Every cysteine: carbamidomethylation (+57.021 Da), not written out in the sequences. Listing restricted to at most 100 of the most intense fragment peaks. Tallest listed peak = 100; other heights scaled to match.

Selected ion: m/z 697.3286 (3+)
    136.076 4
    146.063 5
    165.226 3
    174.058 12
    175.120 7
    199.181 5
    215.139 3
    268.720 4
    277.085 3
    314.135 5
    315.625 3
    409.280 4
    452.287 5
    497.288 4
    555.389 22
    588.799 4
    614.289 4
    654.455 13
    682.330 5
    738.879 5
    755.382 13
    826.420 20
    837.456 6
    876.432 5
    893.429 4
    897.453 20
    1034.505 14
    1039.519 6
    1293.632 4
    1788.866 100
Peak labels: 175.120 y1 | 497.288 y4 | 755.382 y7 | 826.420 y8 | 897.453 y9 | 588.799 y12^2 | 1788.866 y18 | 174.058 b1 | 146.063 a1 | 314.135 int. PSE
Likeliest peptide: (ac)-MQPSELADAAHAASGNPPQR (90%)
PTMs: acetylation on the N-terminus; Molecular formula: C86H136N28O31S; Calculated monoisotopic mass: 2088.9647 Da; Matched intensity: 61%; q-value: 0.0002; Order not fixed by the main ion series: P3-D8, A9-H11, S14-N16, P17-Q19

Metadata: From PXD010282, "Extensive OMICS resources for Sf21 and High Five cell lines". Species in the dataset: Spodoptera frugiperda and Trichoplusia ni. The sample: strain: High Five; material: cells; extract: tryptic peptides, high pH reversed-phase prefractionated; method: MaxQuant Andromeda peak list, HCD FTMS. The enzyme used for digestion was trypsin. Processing: isotope clusters collapsed and converted to charge 1; other peaks left as measured.